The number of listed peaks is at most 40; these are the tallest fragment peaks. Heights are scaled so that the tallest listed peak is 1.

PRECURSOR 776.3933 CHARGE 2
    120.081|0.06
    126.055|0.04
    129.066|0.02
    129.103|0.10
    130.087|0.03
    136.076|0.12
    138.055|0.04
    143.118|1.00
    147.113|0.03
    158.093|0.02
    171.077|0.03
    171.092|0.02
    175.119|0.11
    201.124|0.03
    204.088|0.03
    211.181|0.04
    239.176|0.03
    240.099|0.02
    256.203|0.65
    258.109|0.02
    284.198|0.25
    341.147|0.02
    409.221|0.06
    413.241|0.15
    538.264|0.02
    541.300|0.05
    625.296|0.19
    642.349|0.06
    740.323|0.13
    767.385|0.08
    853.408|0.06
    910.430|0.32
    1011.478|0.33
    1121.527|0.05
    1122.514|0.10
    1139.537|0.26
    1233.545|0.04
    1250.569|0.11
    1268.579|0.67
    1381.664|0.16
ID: [Carbamidomethyl]-ILEQTGLDSESFR 80% / something unlisted 20%
Neutral mass: 1550.772 Da
Peak identities: 175.119 -> y1 +R | 409.221 -> y3 +SF | 538.264 -> y4 +E | 625.296 -> y5 +S | 740.323 -> y6 +D | 853.408 -> y7 +L | 910.430 -> y8 +G | 1011.478 -> y9 +T | 1139.537 -> y10 +Q | 1268.579 -> y11 +E | 1381.664 -> y12 +L | 284.198 -> b2 +[Carbamidomethyl]-IL | 413.241 -> b3 +E | 541.300 -> b4 +Q | 642.349 -> b5 +T | 158.093 -> y1-NH3 | 1121.527 -> y10-H2O | 1122.514 -> y10-NH3 | 1250.569 -> y11-H2O | 143.118 -> a1 | 256.203 -> a2 | 767.385 -> prec-H2O++ | 240.099 -> internal EQ-H2O | 258.109 -> internal EQ | 120.081 -> Imm-F

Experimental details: The biological source of the sample is Bombyx mori. Sample details: extract: HILIC glycopeptide enrichment, trypsin in-solution digest. Proteins were proteolysed with trypsin. The peptide ions were fragmented by HCD; the mass spectrometer was Q Exactive HF.